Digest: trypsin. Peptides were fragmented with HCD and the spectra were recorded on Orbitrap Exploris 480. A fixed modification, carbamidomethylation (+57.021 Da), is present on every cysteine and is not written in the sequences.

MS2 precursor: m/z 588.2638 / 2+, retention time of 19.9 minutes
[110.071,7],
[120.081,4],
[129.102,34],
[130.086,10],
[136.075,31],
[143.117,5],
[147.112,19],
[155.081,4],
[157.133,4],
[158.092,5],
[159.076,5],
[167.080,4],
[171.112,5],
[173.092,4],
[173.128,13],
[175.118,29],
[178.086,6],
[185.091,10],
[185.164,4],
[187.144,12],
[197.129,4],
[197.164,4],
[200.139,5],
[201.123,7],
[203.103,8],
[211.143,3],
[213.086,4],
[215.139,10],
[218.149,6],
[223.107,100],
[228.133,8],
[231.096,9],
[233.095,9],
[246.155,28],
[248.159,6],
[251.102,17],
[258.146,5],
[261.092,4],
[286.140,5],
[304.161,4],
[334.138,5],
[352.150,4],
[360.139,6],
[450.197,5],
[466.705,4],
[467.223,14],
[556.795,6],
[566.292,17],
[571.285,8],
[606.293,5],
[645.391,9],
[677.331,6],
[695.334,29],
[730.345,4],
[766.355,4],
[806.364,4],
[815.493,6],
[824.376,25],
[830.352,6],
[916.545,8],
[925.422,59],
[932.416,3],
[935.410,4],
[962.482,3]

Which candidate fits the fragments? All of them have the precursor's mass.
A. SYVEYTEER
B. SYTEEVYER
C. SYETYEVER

B - SYTEEVYER. Matched fragment ions of the b and y series: 4 for A, 9 for B and 5 for C.

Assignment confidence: 0.99
Peak assignments: a2 = 223.107, y7 = 925.422, Imm-Y = 136.075, y5 = 695.334, y1 = 175.118, y6 = 824.376, y4 = 566.292, b2 = 251.102, y3 = 467.223, internal-TE = 231.096, internal-TE-CO = 203.103, internal-TEE = 360.139, y3-NH3 = 450.197, y1-NH3 = 158.092, b3-H2O = 334.138, internal-TE-H2O = 213.086, y2 = 304.161, b3 = 352.150, y6-H2O = 806.364